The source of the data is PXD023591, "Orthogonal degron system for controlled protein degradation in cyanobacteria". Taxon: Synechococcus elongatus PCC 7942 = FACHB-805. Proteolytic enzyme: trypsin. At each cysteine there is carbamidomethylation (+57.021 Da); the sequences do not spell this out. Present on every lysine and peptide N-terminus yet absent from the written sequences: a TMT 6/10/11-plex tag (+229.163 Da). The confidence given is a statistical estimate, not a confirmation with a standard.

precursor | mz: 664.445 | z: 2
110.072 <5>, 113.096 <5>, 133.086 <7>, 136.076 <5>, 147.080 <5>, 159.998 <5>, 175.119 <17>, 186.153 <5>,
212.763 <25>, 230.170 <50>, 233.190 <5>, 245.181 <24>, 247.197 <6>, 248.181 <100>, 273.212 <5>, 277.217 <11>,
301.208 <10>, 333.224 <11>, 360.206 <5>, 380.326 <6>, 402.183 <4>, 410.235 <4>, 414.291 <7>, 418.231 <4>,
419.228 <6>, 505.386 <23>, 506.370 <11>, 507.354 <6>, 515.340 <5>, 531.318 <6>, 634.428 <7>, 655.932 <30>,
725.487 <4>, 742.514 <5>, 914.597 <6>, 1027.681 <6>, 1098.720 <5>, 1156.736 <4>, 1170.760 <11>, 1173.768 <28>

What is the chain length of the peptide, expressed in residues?
8 amino acid residues.

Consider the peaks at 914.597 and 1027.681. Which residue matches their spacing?
gap=113.084; residue=leucine or isoleucine (L/I); residue mass=113.084

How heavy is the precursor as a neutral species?
Multiplying (m/z − 1.00728) by 2 gives a neutral mass of 1326.875 Da.

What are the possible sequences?
#1 ALTAPLKR	high

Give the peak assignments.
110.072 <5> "?", 113.096 <5> "?", 133.086 <7> "?", 136.076 <5> "?", 147.080 <5> "?", 159.998 <5> "?", 175.119 <17> "y1", 186.153 <5> "?",
212.763 <25> "?", 230.170 <50> "tag ion", 233.190 <5> "?", 245.181 <24> "?", 247.197 <6> "?", 248.181 <100> "?", 273.212 <5> "a1", 277.217 <11> "?",
301.208 <10> "b1", 333.224 <11> "?", 360.206 <5> "?", 380.326 <6> "?", 402.183 <4> "?", 410.235 <4> "?", 414.291 <7> "b2", 418.231 <4> "?",
419.228 <6> "?", 505.386 <23> "?", 506.370 <11> "?", 507.354 <6> "?", 515.340 <5> "b3", 531.318 <6> "?", 634.428 <7> "?", 655.932 <30> "prec-NH3^2",
725.487 <4> "y4-NH3", 742.514 <5> "y4", 914.597 <6> "y6", 1027.681 <6> "y7", 1098.720 <5> "?", 1156.736 <4> "?", 1170.760 <11> "?", 1173.768 <28> "?"